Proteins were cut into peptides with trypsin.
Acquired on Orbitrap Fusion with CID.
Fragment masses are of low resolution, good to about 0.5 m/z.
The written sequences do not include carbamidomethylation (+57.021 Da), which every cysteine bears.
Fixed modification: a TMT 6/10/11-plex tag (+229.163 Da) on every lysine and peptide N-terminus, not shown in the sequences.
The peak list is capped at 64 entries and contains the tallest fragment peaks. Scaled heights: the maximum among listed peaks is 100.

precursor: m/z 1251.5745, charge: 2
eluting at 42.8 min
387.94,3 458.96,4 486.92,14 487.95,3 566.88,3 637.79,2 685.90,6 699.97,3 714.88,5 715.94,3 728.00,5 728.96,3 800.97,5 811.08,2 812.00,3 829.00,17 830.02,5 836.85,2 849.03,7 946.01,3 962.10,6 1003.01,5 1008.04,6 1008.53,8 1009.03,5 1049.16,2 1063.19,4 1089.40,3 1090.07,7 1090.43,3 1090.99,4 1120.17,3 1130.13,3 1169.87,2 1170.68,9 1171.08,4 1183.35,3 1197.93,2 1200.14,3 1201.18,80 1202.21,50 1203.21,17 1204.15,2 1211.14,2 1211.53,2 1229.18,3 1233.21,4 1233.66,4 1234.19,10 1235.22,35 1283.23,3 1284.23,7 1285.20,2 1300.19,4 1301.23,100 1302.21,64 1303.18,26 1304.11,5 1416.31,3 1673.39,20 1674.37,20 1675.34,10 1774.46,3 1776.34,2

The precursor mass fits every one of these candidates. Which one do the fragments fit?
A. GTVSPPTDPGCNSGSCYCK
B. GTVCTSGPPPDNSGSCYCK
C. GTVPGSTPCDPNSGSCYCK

Answer: C, GTVPGSTPCDPNSGSCYCK.

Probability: 0.99
Annotation:
ion	m/z
b2	387.94
a3	458.96
b3	486.92
b3 isotope	487.95
b6	728.00
b6 isotope	728.96
b7-H2O	811.08
b7	829.00
b7 isotope	830.02
y5	946.01
y6	1003.01
y16 2+	1008.53
y7	1090.07
b10-H2O	1183.35
b10	1201.18
b10 isotope	1202.21
y9-H2O	1283.23
y9-NH3	1284.23
y9-NH3 isotope	1285.20
y9	1301.23
y9 isotope	1302.21
y10	1416.31
y12	1673.39
y12 isotope	1674.37
y13	1774.46